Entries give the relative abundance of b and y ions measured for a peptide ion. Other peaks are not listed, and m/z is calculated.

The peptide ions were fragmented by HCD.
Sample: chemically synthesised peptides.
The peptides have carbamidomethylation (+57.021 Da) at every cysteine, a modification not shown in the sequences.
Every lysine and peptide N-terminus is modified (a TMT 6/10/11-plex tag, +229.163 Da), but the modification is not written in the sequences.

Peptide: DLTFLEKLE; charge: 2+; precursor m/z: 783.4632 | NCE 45
345.197 [100] [b1+]
458.281 [13] [b2+]
559.329 [8] [b3+]
618.402 [13] [y3+]
653.395 [4] [b7++]
706.397 [11] [b4+]
747.445 [6] [y4+]
819.481 [5] [b5+]
860.529 [6] [y5+]
948.524 [6] [b6+]
1007.597 [4] [y6+]
1108.645 [4] [y7+]
1221.729 [5] [y8+]

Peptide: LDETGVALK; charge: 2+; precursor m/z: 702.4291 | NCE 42
343.254 [38] [b1+]
376.276 [100] [y1+]
458.281 [95] [b2+]
489.360 [40] [y2+]
560.397 [52] [y3+]
587.324 [39] [b3+]
659.465 [10] [y4+]
688.371 [26] [b4+]
716.487 [19] [y5+]
745.393 [65] [b5+]
817.534 [16] [y6+]
844.461 [46] [b6+]
915.498 [35] [b7+]
946.577 [11] [y7+]
1028.583 [10] [b8+]
1061.604 [9] [y8+]

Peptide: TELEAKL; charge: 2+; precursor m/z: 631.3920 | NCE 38
132.102 [9] [y1+]
331.218 [40] [b1+]
460.260 [92] [b2+]
489.360 [41] [y2+]
560.397 [77] [y3+]
565.845 [75] [b6++]
573.345 [49] [b3+]
689.440 [50] [y4+]
702.387 [100] [b4+]
773.424 [41] [b5+]
802.524 [49] [y5+]
931.566 [39] [y6+]

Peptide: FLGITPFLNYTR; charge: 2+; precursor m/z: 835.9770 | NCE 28
175.119 [29] [y1+]
276.167 [3] [y2+]
377.239 [95] [b1+]
439.230 [6] [y3+]
455.743 [2] [y7++]
490.323 [66] [b2+]
547.344 [38] [b3+]
553.273 [6] [y4+]
660.428 [59] [b4+]
666.357 [5] [y5+]
761.476 [84] [b5+]
910.478 [68] [y7+]
1005.597 [25] [b7+]
1011.526 [60] [y8+]
1118.681 [19] [b8+]
1124.610 [20] [y9+]
1181.631 [100] [y10+]
1232.724 [16] [b9+]
1294.715 [91] [y11+]
1395.787 [7] [b10+]
1496.835 [14] [b11+]

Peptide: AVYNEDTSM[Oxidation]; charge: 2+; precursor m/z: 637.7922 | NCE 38
166.053 [100] [y1+]
253.085 [76] [y2+]
301.207 [43] [b1+]
354.133 [8] [y3+]
400.276 [84] [b2+]
563.339 [42] [b3+]
677.382 [49] [b4+]
806.425 [28] [b5+]
921.452 [64] [b6+]
1022.499 [12] [b7+]
1109.531 [4] [b8+]